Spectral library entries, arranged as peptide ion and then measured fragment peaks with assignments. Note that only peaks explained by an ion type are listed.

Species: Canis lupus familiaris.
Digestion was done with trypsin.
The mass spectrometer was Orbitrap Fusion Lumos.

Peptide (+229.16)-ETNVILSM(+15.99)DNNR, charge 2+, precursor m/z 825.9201
175.119	22	y1
230.170	41	intact tag
272.135	13	y2-NH3
331.218	22	a1
359.213	42	b1
386.175	13	y3-NH3
403.205	78	y3
432.267	11	a2
460.262	18	b2
518.229	9	y4
546.309	11	a3
574.304	55	b3
645.377	38	a4
673.372	100	b4
688.302	15	y6-CH4SO
758.466	9	a5
786.456	90	b5
801.390	19	y7-CH4SO
899.542	50	b6
914.469	27	y8-CH4SO
968.558	10	b7-H2O
1013.532	13	y9-CH4SO
1127.576	12	y10-CH4SO
1184.631	28	b9-CH4SO
1228.633	49	y11-CH4SO
Conf.: 99%

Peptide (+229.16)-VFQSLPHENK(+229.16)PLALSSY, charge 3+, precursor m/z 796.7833
110.071	10	imm H
120.081	5	imm F
136.076	6	imm Y
182.081	9	y1
185.128	6	int(LA)
207.124	16	int(PH-CO)
230.170	100	intact tag
235.119	24	int(PH)
269.114	15	y2
282.182	7	int(PLA)
301.244	16	a1
329.239	31	b1
472.307	10	int(NK(+229.16))
476.308	27	b2
584.321	11	b8++
601.354	16	int(ENK(+229.16))
604.367	34	b3
663.403	11	a4
673.388	33	b4-H2O
691.398	83	b4
776.488	14	a5
786.473	19	b5-H2O
804.482	76	b5
960.562	8	b13++
1038.590	10	b7
1107.666	10	y8
1638.938	51	b10
1920.116	18	b13
Conf.: 99%